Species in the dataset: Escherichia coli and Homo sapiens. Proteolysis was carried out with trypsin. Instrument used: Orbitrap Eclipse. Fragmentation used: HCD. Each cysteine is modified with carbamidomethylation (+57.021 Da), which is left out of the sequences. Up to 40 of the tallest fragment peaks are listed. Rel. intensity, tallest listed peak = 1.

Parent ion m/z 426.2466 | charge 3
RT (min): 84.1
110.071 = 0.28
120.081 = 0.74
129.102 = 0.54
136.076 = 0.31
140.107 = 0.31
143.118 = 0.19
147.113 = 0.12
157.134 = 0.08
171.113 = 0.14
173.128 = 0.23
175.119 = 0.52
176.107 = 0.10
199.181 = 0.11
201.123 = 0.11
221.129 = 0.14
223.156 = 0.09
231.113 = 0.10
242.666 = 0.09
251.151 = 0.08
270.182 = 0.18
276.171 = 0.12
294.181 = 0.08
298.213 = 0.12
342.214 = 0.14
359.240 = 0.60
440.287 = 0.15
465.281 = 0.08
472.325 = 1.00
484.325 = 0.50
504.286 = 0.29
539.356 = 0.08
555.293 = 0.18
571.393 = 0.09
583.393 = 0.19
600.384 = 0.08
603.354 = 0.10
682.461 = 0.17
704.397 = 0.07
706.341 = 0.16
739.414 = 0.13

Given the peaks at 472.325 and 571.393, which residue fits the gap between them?
Taking the difference yields 99.068, in agreement with valine (V), residue mass 99.068.

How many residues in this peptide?
Number of residues: 10.

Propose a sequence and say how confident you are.
FKSLDDVIK[Propionyl]R, 90%

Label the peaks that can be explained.
y1 175.12, y2 359.24, y3 472.33, y4 571.39, b2 276.17, b6 706.34, y2-NH3 342.21, immonium F 120.08

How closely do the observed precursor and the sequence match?
Computed m/z 426.2468, giving -0.6 ppm error.

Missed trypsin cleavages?
1 altogether: after K2.

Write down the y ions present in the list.
y1, y2, y3 and y4.